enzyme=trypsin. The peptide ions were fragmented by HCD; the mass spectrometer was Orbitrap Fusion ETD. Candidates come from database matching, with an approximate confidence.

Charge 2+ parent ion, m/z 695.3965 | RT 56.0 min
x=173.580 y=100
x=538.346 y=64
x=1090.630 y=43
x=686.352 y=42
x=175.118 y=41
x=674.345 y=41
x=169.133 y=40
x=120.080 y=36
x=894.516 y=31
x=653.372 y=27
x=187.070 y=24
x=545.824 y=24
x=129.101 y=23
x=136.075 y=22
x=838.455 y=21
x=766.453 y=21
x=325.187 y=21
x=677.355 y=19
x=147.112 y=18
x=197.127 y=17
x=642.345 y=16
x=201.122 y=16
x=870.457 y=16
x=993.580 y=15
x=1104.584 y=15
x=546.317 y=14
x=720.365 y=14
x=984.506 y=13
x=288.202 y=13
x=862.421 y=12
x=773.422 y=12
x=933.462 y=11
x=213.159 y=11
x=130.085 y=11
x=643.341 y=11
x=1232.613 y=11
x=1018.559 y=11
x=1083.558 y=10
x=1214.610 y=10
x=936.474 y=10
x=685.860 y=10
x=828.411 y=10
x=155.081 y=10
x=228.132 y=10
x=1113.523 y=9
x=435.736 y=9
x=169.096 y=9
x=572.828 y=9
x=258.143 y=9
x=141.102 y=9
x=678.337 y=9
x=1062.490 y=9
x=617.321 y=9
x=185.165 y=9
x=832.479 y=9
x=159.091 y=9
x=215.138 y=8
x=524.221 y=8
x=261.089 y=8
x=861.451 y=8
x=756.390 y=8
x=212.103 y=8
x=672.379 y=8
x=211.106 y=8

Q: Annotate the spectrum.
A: 175.118 = y1, 288.202 = y2, 538.346 = y4, 653.372 = y5, 766.453 = y6, 894.516 = y7, 993.580 = y8, 1090.630 = y9, 545.824 = y9++, 187.070 = b2, 325.187 = internal PVQ

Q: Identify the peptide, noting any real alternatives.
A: GELPVQIN(deam)HILR
Confidence in the match: 99%

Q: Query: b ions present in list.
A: b2.

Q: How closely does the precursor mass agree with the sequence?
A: The deviation from the calculated m/z of 695.3961 is +0.6 ppm.

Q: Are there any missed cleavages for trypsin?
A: None.